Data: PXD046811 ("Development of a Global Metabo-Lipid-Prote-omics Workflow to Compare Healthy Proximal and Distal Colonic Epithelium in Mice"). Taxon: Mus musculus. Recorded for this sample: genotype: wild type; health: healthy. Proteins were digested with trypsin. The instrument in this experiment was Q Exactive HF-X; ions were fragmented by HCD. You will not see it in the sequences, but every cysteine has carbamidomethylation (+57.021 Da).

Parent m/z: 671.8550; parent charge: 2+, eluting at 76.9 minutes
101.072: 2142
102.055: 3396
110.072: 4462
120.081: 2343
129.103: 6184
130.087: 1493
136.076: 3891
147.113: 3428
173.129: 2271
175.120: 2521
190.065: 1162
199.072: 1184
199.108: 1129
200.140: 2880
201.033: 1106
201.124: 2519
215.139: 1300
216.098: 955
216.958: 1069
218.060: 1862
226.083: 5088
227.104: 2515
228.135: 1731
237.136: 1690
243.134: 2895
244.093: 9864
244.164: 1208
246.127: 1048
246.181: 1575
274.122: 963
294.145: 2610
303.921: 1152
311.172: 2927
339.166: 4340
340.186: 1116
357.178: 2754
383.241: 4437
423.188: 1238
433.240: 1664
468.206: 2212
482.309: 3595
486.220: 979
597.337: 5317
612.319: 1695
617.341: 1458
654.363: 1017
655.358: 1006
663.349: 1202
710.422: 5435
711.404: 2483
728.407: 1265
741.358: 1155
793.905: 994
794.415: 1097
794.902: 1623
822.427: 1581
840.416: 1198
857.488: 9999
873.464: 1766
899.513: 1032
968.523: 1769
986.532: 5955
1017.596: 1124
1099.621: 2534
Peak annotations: 147.113 = y1 +K, 246.181 = y2 +V, 383.241 = y3 +H, 482.309 = y4 +V, 597.337 = y5 +D, 710.422 = y6 +I, 857.488 = y7 +F, 986.532 = y8 +E, 1099.621 = y9 +L, 244.093 = b2 +EN, 357.178 = b3 +L, 486.220 = b4 +E, 129.103 = y1-H2O, 130.087 = y1-NH3, 968.523 = y8-H2O, 226.083 = b2-H2O, 339.166 = b3-H2O, 468.206 = b4-H2O, 102.055 = a1, 216.098 = a2, 200.140 = NL-CO internal, 215.139 = LE-CO internal, 228.135 = NL internal, 237.136 = VH internal, 243.134 = LE internal, 110.072 = imm. H, 120.081 = imm. F
Peptide: ENLEFIDVHVK
Confidence: 0.99
Calculated mass: 1341.6929 Da
Cleavages seen: 9 of 10
Species: Mus musculus
Precursor neutral mass: 1341.695 Da